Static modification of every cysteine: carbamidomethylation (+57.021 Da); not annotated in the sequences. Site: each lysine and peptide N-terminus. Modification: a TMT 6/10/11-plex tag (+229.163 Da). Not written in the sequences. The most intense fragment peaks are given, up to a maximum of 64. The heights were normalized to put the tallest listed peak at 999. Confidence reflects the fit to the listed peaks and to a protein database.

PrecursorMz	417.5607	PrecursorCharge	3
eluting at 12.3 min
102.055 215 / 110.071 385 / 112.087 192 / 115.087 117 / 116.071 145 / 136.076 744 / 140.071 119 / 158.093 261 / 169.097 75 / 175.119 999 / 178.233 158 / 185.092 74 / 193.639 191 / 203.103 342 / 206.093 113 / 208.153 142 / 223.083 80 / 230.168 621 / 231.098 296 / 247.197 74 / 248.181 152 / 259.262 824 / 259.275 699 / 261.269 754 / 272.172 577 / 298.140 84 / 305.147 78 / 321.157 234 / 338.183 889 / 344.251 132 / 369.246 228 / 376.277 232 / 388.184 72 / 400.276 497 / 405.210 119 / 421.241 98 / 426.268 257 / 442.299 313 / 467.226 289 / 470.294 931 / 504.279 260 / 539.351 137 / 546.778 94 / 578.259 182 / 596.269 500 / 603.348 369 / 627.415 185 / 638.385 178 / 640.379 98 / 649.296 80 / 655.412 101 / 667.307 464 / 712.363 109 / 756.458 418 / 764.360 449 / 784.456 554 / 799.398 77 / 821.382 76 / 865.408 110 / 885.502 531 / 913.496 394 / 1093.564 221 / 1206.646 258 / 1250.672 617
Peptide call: RTPAEEYR
Confidence: 0.99
Modifications: only the fixed ones | Theoretical neutral mass: 1249.6618 Da | Precursor error: -1.2 ppm | Explained intensity: 51% | Cleavages seen: 7 of 7 | Residues the ladder does not order: none
Fragment matches:
102.06,Imm-E
112.09,Imm-R-NH3
136.08,Imm-Y
158.09,y1-NH3
175.12,y1
193.64,b1(2+)
298.14,internal PAE
321.16,y2-NH3
338.18,y2
467.23,y3
470.29,b2-NH3
578.26,y4-H2O
596.27,y4
627.42,a4
638.39,b4-NH3
649.30,y5-H2O
655.41,b4
667.31,y5
756.46,a5
764.36,y6
784.46,b5
865.41,y7
885.50,a6
913.50,b6
1250.67,prec

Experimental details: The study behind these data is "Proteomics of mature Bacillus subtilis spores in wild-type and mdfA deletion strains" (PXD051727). Species: Bacillus subtilis PY79. The digestion used trypsin. Acquisition instrument: Orbitrap Fusion.